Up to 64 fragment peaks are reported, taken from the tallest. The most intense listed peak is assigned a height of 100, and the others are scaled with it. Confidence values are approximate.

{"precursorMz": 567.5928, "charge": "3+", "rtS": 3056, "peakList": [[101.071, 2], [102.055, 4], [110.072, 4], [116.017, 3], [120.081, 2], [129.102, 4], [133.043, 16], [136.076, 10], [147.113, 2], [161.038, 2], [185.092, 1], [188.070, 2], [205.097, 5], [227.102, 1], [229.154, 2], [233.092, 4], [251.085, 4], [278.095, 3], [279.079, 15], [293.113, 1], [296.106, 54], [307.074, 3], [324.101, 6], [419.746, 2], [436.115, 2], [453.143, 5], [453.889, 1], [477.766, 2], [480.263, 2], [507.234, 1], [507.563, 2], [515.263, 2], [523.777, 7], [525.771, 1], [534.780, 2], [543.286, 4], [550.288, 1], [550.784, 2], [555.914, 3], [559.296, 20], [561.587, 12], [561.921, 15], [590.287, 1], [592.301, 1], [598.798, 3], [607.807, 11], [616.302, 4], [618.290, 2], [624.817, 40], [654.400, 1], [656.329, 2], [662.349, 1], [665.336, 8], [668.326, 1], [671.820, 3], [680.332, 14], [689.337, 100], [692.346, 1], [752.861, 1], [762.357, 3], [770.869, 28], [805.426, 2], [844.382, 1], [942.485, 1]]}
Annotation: 689.337 = y11 2+, 296.106 = a2, 624.817 = y10 2+, 770.869 = y12 2+, 559.296 = y9 2+, 133.043 = a1, 561.921 = prec-NH3 3+, 680.332 = y11-H2O 2+, 561.587 = prec-H2O 3+, 136.076 = imm. Y, 523.777 = y8 2+, 324.101 = b2, 453.143 = b3, 616.302 = y10-NH3 2+, 102.055 = imm. E, 110.072 = imm. H, 762.357 = y12-NH3 2+, 550.784 = y9-NH3 2+, 480.263 = y7 2+, 101.071 = imm. Q, 805.426 = y6-NH3, 515.263 = y8-NH3 2+, 293.113 = y2-NH3, 692.346 = y5-NH3, 550.288 = y9-H2O 2+, 942.485 = y7-NH3
Suggested sequence: C[Carbamidomethyl]YEMASHLRRSQY
Match probability: 99%
Also possible: none
Modified residues: carbamidomethylation on C1 | Elemental formula: C71H109N23O22S2 | Error: +0.4 ppm | Explained intensity: 76% | Bond coverage: 6 of 12 | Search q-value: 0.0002 | Organism: Homo sapiens

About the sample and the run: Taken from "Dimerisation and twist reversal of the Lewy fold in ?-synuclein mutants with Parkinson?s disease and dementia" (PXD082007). The sample analysed here came from Homo sapiens. Sample conditions: material: brain; extract: sarkosyl-insoluble fraction; method: label-free LC-MS/MS, Q Exactive Plus. Cleaved with trypsin. For these spectra the fragmentation method was HCD.